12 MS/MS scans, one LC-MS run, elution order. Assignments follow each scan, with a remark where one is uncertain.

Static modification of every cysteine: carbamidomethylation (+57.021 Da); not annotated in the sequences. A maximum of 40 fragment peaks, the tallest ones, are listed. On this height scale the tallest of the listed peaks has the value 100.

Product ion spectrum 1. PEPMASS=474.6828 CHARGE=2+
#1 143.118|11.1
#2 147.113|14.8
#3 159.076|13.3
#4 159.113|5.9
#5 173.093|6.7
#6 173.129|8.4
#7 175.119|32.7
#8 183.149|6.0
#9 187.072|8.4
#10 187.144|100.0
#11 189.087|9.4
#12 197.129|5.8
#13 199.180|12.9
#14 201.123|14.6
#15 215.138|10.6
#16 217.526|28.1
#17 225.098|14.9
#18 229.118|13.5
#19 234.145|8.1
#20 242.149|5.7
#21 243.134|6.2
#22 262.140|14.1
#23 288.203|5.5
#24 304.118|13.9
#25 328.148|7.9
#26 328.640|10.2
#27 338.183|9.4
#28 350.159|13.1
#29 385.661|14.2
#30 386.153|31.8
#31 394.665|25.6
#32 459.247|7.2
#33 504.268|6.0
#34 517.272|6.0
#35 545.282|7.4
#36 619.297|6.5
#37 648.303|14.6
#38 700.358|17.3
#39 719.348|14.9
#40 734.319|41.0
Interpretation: no peptide assigned
Neutral mass: 947.351 Da

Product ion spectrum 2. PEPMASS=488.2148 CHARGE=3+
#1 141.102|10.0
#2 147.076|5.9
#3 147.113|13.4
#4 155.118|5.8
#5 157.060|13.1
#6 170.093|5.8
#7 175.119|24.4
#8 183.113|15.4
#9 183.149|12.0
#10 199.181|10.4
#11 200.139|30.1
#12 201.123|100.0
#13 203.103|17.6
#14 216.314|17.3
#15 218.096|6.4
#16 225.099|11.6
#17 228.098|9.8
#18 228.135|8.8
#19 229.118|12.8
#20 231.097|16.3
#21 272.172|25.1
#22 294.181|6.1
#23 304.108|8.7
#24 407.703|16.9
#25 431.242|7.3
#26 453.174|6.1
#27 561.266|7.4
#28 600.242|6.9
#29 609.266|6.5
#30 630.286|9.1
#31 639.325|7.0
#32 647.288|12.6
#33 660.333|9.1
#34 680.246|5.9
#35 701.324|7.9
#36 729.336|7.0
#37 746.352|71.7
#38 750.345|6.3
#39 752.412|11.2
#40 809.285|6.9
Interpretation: no reliable match
Neutral mass: 1461.623 Da

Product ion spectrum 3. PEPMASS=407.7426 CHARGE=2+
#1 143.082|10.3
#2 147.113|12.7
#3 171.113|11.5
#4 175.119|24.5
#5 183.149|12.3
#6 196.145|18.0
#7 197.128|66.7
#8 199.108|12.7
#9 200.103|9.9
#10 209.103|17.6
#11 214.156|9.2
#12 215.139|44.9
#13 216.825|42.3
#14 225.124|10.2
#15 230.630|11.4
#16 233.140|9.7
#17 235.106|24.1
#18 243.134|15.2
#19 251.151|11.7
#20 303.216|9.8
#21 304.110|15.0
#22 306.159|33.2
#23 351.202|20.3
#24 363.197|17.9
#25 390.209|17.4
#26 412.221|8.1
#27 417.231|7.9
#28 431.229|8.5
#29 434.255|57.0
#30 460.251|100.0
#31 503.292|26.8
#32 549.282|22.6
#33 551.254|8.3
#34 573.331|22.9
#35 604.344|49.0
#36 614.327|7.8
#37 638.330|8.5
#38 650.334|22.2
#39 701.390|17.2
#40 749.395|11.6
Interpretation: LPTISQR
Assignment confidence: very likely, 90%
Also possible: none
Mods: none
Mass error: -0.3 ppm
Neutral mass: 813.471 Da
Peaks accounted for:
#1 143.082|10.3 "n/a"
#2 147.113|12.7 "n/a"
#3 171.113|11.5 "n/a"
#4 175.119|24.5 "y1"
#5 183.149|12.3 "a2"
#6 196.145|18.0 "n/a"
#7 197.128|66.7 "n/a"
#8 199.108|12.7 "n/a"
#9 200.103|9.9 "n/a"
#10 209.103|17.6 "n/a"
#11 214.156|9.2 "n/a"
#12 215.139|44.9 "n/a"
#13 216.825|42.3 "n/a"
#14 225.124|10.2 "n/a"
#15 230.630|11.4 "n/a"
#16 233.140|9.7 "n/a"
#17 235.106|24.1 "n/a"
#18 243.134|15.2 "n/a"
#19 251.151|11.7 "n/a"
#20 303.216|9.8 "n/a"
#21 304.110|15.0 "n/a"
#22 306.159|33.2 "n/a"
#23 351.202|20.3 "y6(2+)"
#24 363.197|17.9 "n/a"
#25 390.209|17.4 "y3"
#26 412.221|8.1 "n/a"
#27 417.231|7.9 "n/a"
#28 431.229|8.5 "n/a"
#29 434.255|57.0 "n/a"
#30 460.251|100.0 "n/a"
#31 503.292|26.8 "y4"
#32 549.282|22.6 "n/a"
#33 551.254|8.3 "n/a"
#34 573.331|22.9 "n/a"
#35 604.344|49.0 "y5"
#36 614.327|7.8 "n/a"
#37 638.330|8.5 "n/a"
#38 650.334|22.2 "n/a"
#39 701.390|17.2 "y6"
#40 749.395|11.6 "n/a"

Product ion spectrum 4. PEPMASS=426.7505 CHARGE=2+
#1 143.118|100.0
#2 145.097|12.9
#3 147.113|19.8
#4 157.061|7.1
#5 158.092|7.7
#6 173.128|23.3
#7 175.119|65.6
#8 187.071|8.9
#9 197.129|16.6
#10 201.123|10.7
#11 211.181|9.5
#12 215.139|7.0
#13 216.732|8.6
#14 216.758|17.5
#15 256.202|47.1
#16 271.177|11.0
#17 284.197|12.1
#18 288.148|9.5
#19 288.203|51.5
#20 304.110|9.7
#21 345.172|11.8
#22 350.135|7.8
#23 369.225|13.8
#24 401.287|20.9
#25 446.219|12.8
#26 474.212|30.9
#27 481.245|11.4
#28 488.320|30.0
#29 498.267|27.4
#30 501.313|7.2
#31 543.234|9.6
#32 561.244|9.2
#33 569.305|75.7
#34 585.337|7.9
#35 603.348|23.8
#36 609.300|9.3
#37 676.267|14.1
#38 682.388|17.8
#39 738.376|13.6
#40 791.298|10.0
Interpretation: no peptide assigned
Neutral mass: 851.486 Da
Several fragments fit a peptide of similar m/z: RMGESDDSILR (3+, m/z 426.88): 175.119: y1 | 288.148: b2 | 288.203: y2 | 345.172: b3 | 401.287: y3 | 474.212: b4 | 488.320: y4 | 561.244: b5 | 603.348: y5 | 676.267: b6 | 791.298: b7

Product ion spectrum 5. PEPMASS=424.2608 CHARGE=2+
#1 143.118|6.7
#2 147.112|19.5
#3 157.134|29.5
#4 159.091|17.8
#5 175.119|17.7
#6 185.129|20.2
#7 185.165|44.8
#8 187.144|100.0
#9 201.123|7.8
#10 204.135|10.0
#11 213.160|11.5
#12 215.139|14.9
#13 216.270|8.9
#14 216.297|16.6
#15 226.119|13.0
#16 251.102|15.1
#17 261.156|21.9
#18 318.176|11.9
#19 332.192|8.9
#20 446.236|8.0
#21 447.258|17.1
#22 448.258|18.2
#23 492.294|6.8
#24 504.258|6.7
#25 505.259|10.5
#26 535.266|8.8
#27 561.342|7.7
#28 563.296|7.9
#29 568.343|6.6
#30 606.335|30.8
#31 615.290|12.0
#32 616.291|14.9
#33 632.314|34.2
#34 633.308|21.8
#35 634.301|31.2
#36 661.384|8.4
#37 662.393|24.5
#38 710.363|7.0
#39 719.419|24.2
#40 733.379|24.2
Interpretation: KLNVAFR
Assignment confidence: very likely, 85%
Also possible: none
Mods: none
Mass error: -0.6 ppm
Neutral mass: 846.507 Da
Peaks accounted for:
#1 143.118|6.7 "n/a"
#2 147.112|19.5 "n/a"
#3 157.134|29.5 "n/a"
#4 159.091|17.8 "n/a"
#5 175.119|17.7 "y1"
#6 185.129|20.2 "n/a"
#7 185.165|44.8 "n/a"
#8 187.144|100.0 "n/a"
#9 201.123|7.8 "n/a"
#10 204.135|10.0 "n/a"
#11 213.160|11.5 "n/a"
#12 215.139|14.9 "n/a"
#13 216.270|8.9 "n/a"
#14 216.297|16.6 "n/a"
#15 226.119|13.0 "n/a"
#16 251.102|15.1 "n/a"
#17 261.156|21.9 "n/a"
#18 318.176|11.9 "n/a"
#19 332.192|8.9 "n/a"
#20 446.236|8.0 "n/a"
#21 447.258|17.1 "n/a"
#22 448.258|18.2 "n/a"
#23 492.294|6.8 "y4"
#24 504.258|6.7 "n/a"
#25 505.259|10.5 "n/a"
#26 535.266|8.8 "n/a"
#27 561.342|7.7 "n/a"
#28 563.296|7.9 "n/a"
#29 568.343|6.6 "n/a"
#30 606.335|30.8 "y5"
#31 615.290|12.0 "n/a"
#32 616.291|14.9 "n/a"
#33 632.314|34.2 "n/a"
#34 633.308|21.8 "n/a"
#35 634.301|31.2 "n/a"
#36 661.384|8.4 "n/a"
#37 662.393|24.5 "n/a"
#38 710.363|7.0 "n/a"
#39 719.419|24.2 "y6"
#40 733.379|24.2 "n/a"

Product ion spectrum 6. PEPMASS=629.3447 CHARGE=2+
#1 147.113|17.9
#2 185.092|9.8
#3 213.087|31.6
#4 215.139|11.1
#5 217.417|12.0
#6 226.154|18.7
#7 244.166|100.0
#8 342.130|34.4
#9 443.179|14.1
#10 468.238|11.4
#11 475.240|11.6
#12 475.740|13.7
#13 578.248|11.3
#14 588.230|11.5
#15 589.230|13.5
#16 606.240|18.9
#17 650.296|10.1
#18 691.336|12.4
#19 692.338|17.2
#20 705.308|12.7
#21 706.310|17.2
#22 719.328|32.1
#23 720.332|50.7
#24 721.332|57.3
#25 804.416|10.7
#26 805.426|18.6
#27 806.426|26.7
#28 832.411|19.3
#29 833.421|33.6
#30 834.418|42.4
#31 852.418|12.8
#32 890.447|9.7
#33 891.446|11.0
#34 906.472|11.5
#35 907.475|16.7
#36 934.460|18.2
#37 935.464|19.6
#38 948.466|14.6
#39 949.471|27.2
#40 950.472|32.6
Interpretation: VEAEALNATAIR
Assignment confidence: toss-up, 60%
Also possible: none
Neutral mass: 1256.675 Da
Peaks accounted for: none made

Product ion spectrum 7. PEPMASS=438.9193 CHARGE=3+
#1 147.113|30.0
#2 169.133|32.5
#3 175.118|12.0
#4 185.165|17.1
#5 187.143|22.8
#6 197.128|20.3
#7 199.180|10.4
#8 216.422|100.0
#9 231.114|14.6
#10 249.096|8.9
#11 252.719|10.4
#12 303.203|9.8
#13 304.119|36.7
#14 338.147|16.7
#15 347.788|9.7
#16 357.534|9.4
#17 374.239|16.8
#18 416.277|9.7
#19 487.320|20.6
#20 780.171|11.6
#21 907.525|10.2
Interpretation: none found
Neutral mass: 1313.736 Da

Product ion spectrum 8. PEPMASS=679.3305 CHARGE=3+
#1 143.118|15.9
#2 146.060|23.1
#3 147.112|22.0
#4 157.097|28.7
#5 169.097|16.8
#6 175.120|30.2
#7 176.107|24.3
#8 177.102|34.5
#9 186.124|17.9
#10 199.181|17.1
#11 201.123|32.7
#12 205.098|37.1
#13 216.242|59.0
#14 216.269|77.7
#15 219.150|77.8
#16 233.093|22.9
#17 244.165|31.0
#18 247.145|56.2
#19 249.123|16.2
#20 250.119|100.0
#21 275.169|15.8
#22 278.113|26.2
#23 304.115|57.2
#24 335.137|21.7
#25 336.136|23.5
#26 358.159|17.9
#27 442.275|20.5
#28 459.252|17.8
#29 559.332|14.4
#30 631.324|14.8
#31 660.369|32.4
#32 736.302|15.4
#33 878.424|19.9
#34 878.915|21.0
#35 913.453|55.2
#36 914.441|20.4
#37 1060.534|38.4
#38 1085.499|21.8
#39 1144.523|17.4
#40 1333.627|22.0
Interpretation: VFVDIEFTGDPHQFEQK
Assignment confidence: very likely, 90%
Also possible: none
Mods: none
Mass error: +0.5 ppm
Neutral mass: 2034.970 Da
Peaks accounted for:
#1 143.118|15.9 "n/a"
#2 146.060|23.1 "n/a"
#3 147.112|22.0 "y1"
#4 157.097|28.7 "n/a"
#5 169.097|16.8 "n/a"
#6 175.120|30.2 "n/a"
#7 176.107|24.3 "n/a"
#8 177.102|34.5 "n/a"
#9 186.124|17.9 "n/a"
#10 199.181|17.1 "n/a"
#11 201.123|32.7 "n/a"
#12 205.098|37.1 "n/a"
#13 216.242|59.0 "n/a"
#14 216.269|77.7 "n/a"
#15 219.150|77.8 "a2"
#16 233.093|22.9 "n/a"
#17 244.165|31.0 "n/a"
#18 247.145|56.2 "b2"
#19 249.123|16.2 "n/a"
#20 250.119|100.0 "n/a"
#21 275.169|15.8 "y2"
#22 278.113|26.2 "n/a"
#23 304.115|57.2 "n/a"
#24 335.137|21.7 "n/a"
#25 336.136|23.5 "n/a"
#26 358.159|17.9 "int. DIE"
#27 442.275|20.5 "n/a"
#28 459.252|17.8 "n/a"
#29 559.332|14.4 "n/a"
#30 631.324|14.8 "n/a"
#31 660.369|32.4 "n/a"
#32 736.302|15.4 "n/a"
#33 878.424|19.9 "n/a"
#34 878.915|21.0 "n/a"
#35 913.453|55.2 "y7"
#36 914.441|20.4 "n/a"
#37 1060.534|38.4 "n/a"
#38 1085.499|21.8 "y9"
#39 1144.523|17.4 "n/a"
#40 1333.627|22.0 "y11"

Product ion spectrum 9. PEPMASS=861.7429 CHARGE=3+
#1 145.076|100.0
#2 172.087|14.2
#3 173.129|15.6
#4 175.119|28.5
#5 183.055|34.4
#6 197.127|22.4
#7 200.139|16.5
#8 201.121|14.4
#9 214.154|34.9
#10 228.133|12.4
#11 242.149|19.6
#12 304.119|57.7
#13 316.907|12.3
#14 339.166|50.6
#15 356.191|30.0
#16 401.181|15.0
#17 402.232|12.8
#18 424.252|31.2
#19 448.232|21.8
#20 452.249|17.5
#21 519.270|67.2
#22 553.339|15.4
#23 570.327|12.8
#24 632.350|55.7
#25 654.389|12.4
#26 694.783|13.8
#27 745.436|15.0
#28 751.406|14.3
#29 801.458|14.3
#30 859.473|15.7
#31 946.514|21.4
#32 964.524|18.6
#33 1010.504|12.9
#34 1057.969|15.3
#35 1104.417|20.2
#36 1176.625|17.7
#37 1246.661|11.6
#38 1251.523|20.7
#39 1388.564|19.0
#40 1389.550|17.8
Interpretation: no confident match
Neutral mass: 2582.207 Da

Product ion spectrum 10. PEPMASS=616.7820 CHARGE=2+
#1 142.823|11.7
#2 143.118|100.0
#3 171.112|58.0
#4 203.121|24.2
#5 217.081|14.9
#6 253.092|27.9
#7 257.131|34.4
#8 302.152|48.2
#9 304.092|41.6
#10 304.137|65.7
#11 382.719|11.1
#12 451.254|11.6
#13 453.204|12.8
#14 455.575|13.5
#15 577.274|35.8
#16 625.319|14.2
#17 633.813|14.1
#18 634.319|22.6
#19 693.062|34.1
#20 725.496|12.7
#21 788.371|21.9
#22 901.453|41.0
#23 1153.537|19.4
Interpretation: not identified
Neutral mass: 1231.549 Da

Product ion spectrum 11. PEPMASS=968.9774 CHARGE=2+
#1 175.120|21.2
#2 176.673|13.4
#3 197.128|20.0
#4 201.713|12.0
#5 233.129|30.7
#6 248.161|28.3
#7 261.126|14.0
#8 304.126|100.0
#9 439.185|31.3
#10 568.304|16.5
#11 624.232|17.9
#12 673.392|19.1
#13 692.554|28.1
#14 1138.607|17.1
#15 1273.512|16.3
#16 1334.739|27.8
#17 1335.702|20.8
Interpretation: unidentified
Neutral mass: 1935.940 Da

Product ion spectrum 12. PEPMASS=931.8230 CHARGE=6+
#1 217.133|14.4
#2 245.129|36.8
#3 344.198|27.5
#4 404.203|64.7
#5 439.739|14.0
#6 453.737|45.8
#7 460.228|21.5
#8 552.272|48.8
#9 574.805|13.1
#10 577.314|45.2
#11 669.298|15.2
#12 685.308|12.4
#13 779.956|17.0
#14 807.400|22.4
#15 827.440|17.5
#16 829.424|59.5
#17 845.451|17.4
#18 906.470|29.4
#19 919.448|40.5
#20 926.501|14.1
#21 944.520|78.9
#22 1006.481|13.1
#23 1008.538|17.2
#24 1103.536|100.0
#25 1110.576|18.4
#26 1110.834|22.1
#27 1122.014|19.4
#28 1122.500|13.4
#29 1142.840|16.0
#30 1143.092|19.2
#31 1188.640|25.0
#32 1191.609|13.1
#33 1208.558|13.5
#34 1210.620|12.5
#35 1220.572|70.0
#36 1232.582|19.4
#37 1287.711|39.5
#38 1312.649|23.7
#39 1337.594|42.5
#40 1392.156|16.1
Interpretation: none found
Neutral mass: 5584.894 Da
Several fragments fit a peptide of similar m/z: KIGYNPATVPFVPISGWHGDNMLEPSPNMPWFK (4+, m/z 932.46): 577.314: y4 | 845.451: b8 | 919.448: y7 | 944.520: b9 | 1006.481: y8 | 1103.536: y9 | 1188.640: b11 | 1232.582: y10 | 1287.711: b12

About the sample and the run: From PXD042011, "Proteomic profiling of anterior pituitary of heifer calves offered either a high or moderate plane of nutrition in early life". The sample originates from Bos taurus. The study asks how an enhanced plane of nutrition in early life affects the anterior pituitary proteome of heifer calves. Calves were fed a high or moderate plane of nutrition from 3 to 21 weeks of age. Anterior pituitary tissue was then harvested for label-free proteomics. The sample: material: anterior pituitary; treatment: high plane of nutrition; time: 21 weeks of age. The digestion used trypsin. Recorded with HCD fragmentation (instrument: Q Exactive HF).